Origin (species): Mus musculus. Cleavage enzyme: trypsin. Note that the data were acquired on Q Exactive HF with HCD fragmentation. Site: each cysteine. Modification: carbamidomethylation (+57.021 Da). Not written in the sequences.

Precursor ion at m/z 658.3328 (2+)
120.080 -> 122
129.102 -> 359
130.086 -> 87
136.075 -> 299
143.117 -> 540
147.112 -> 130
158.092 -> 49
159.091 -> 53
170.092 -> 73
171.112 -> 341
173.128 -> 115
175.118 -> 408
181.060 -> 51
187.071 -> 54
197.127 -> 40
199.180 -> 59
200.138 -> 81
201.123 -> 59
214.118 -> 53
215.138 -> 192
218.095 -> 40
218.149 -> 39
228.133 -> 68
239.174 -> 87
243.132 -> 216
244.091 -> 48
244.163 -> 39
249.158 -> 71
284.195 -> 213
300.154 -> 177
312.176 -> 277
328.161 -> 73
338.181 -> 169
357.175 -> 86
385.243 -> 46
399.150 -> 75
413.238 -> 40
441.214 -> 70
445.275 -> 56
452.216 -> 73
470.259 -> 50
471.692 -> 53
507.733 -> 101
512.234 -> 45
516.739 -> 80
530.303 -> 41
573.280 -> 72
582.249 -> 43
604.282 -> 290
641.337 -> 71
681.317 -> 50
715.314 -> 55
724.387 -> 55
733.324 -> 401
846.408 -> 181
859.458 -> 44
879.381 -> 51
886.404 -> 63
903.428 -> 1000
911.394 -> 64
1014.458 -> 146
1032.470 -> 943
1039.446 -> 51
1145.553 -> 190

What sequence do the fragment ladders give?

The uncharged mass of the precursor at m/z 658.3328 (2+) is 1314.651 Da.

Start at 19.018 (water plus a proton) and follow the y series from the C-terminus:
y1 175.118: +156.100 = R
y2 312.176: +137.058 = H
y3 441.214: +129.038 = E
y4 604.282: +163.068 = Y
y5 733.324: +129.042 = E
y6 846.408: +113.084 = L/I
y7 903.428: +57.020 = G
y8 1032.470: +129.042 = E
y9 1145.553: +113.083 = L/I
Beyond the last y ion, up to the whole peptide (MH+): 170.11 = possibly A + V, or G + L/I (order not shown)

b series read N-terminus first; origin at a proton (1.007):
b2 171.112: +170.105 = possibly A + V, or G + L/I (order not shown)
b3 284.195: +113.083 = L/I
b4 413.238: +129.043 = E
b5 470.259: +57.021 = G

From these steps alone: [gap 170.105]LEGLEYEHR. L is written for L/I.

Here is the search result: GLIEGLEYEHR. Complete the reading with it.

170.105 = GL (calculated 170.106)
The whole peptide comes to 1314.657 Da, against 1314.651 measured.

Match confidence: very strong, 99%
Labelled peaks: y1+ +R 175.118; y2+ +H 312.176; y3+ +E 441.214; y4+ +Y 604.282; y5+ +E 733.324; y6+ +L 846.408; y7+ +G 903.428; y7++ 452.216; y8+ +E 1032.470; y8++ 516.739; y9+ +I 1145.553; y9++ 573.280; b2+ +GL 171.112; b3+ +I 284.195; b4+ +E 413.238; b5+ +G 470.259; y1-NH3+ 158.092; y5-H2O+ 715.314; y7-NH3+ 886.404; y8-H2O+ 1014.458; y8-H2O++ 507.733; a2+ 143.117; a4+ 385.243; internal EG 187.071; internal IE-CO 215.138; internal IE 243.132; internal IEG 300.154; imm(Y) 136.075